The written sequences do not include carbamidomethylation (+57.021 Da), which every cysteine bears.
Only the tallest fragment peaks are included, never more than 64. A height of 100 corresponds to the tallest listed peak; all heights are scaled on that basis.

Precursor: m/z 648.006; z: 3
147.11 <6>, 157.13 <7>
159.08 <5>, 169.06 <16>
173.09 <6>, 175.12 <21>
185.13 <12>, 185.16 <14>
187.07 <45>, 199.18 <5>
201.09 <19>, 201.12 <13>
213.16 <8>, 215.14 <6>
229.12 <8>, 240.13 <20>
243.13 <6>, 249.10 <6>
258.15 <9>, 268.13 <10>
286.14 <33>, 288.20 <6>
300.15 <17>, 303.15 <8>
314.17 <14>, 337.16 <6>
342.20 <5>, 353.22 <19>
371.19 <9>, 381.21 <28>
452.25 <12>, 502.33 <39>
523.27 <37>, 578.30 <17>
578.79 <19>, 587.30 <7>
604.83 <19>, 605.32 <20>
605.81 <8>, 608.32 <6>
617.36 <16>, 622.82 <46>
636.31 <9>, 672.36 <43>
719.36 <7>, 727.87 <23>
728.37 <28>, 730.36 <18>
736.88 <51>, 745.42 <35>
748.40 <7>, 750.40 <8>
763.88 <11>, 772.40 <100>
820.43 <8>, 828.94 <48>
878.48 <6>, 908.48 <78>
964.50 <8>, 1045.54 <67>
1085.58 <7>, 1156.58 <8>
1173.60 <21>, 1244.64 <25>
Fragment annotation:
y1	175.12
y2	288.20
y4	502.33
y5	617.36
y6	745.42
y7	908.48
y8	1045.54
y8^2	523.27
y9	1173.60
y9^2	587.30
y10	1244.64
y10^2	622.82
y11^2	672.36
y12^2	736.88
y13^2	772.40
y14^2	828.94
b2	187.07
b3	286.14
y9-NH3	1156.58
y9-H2O^2	578.30
y9-NH3^2	578.79
y12-H2O^2	727.87
y13-NH3^2	763.88
y14-NH3^2	820.43
b2-H2O	169.06
b3-H2O	268.13
b4-H2O	381.21
b5-H2O	452.25
a2	159.08
a3	258.15
int(LA-CO)	157.13
int(AE-CO)	173.09
int(LA)	185.13
int(VL-CO)	185.16
int(AE)	201.09
int(EV-CO)	201.12
int(VL)	213.16
int(TL)	215.14
int(EV)	229.12
int(AEV)	300.15
int(LAE)	314.17
int(AQH)	337.16
int(AEVA)	371.19
y12-H2O^2 iso1	728.37
Top hit: EGVLAEVAQHYQDTLIR [high, 99%]
Mods: none; Formula: C85H136N24O28; Share of listed intensity explained: 84%; Bond coverage: 14 of 16; Protein: Ras GTPase-activating-like protein IQGAP1 (IQGAP1, P46940); Residues: 569-585; Taxon: Homo sapiens; Order not shown by the fragments: E1-G2, T14-L15

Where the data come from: organism=Homo sapiens. Sample conditions: strain: NB4; material: cells; medium: RPMI-1640; method: label-free nanoLC-MS/MS, Q Exactive, Top10 HCD. Dissociation method: HCD.